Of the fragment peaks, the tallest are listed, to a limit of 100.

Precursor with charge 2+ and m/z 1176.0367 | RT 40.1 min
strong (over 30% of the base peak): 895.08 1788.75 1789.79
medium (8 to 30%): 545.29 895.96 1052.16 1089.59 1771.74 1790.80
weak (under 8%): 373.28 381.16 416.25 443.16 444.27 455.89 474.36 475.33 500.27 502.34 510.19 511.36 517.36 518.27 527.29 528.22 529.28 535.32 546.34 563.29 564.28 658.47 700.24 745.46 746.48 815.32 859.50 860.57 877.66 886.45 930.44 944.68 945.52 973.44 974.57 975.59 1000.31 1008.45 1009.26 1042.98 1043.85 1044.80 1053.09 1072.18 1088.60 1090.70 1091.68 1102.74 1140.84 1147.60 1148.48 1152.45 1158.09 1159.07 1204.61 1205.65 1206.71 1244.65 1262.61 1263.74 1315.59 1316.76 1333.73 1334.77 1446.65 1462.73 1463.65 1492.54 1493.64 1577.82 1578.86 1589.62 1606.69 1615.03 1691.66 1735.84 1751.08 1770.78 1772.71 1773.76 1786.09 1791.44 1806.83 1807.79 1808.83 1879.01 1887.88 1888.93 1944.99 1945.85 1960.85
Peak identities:
  373.28 y(3) +VVR
  474.36 y(4) +T
  658.47 y(6) +IA
  745.46 y(7) +S
  859.50 y(8) +N
  974.57 y(9) +D
  1089.59 y(10) +D
  1204.61 y(11) +D
  1333.73 y(12) +E
  1462.73 y(13) +E
  1577.82 y(14) +D
  1691.66 y(15) +N
  1788.75 y(16) +P
  895.08 y(16)++
  944.68 y(17)++ +V
  1944.99 y(18) +G
  1008.45 y(19)++ +A
  1052.16 y(20)++ +S
  563.29 b(6)
  1147.60 b(11)
  1262.61 b(12) +D
  1606.69 b(15) +DDN
  1806.83 b(17) +SI
  527.29 y(5)-H2O
  1770.78 y(16)-H2O
  1771.74 y(16)-NH3
  535.32 a(6)
  545.29 b(6)-H2O or y(5)
  475.33 y(4) isotope
  564.28 b(6) isotope
  860.57 y(8) isotope
  975.59 y(9) isotope
  1090.70 y(10) isotope
  1148.48 b(11) isotope
  1205.65 y(11) isotope
  1263.74 b(12) isotope
  1334.77 y(12) isotope
  1463.65 y(13) isotope
  1578.86 y(14) isotope
  1772.71 y(16)-NH3 isotope
  1789.79 y(16) isotope
  1807.79 b(17) isotope
  1945.85 y(18) isotope
First choice: FTSAGVPNDEEDDDNSIATVVR
Probability: 99%
Calculated mass: 2350.0561 Da
Precursor error: +1.2 ppm
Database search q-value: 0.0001
Protein's organism: Trypanosoma brucei
Observed mass: 2350.059 Da

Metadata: Sample: Trypanosoma brucei brucei TREU927. Experimental condition: strain: TREU927; material: affinity-purified mitoribosomal small subunit assembly intermediate. The proteins had been digested by trypsin. Note that the instrument was LTQ Orbitrap Elite. The fragment scans are low resolution (about ±0.5 m/z).